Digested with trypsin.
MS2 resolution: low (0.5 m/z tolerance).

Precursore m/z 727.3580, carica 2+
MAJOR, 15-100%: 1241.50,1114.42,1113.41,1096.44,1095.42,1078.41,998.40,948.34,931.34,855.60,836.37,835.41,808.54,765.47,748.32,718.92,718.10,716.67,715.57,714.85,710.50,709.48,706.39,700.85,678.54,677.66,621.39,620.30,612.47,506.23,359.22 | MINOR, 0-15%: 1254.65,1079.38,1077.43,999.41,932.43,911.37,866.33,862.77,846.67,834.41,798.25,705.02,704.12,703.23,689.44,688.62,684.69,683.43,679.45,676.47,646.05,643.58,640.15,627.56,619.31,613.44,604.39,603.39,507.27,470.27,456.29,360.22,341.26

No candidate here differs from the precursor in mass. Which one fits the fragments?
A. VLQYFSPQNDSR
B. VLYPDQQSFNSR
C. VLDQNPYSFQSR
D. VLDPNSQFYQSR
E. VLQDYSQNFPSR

E, that is, VLQDYSQNFPSR. Series b and y, matched ions: 9 for A, 7 for B, 5 for C, 3 for D and 17 for E.

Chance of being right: 0.99
What each peak is: y(3) 359.22, y(4) 506.23, y(5) 620.30, y(6) 748.32, y(7) 835.41, y(8) 998.40, y(9) 1113.41, y(10) 1241.50, y(10)^2 621.39, b(3) 341.26, b(4) 456.29, b(5) 619.31, b(6) 706.39, b(7) 834.41, b(8) 948.34, b(9) 1095.42, b(8)-NH3 931.34, b(9)-H2O 1077.43, b(9)-NH3 1078.41, parent-H2O^2 718.10, y(3) iso1 360.22, y(4) iso1 507.27, y(7) iso1 836.37, b(8)-NH3 iso1 932.43, y(8) iso1 999.41, b(9)-NH3 iso1 1079.38, b(9) iso1 1096.44, y(9) iso1 1114.42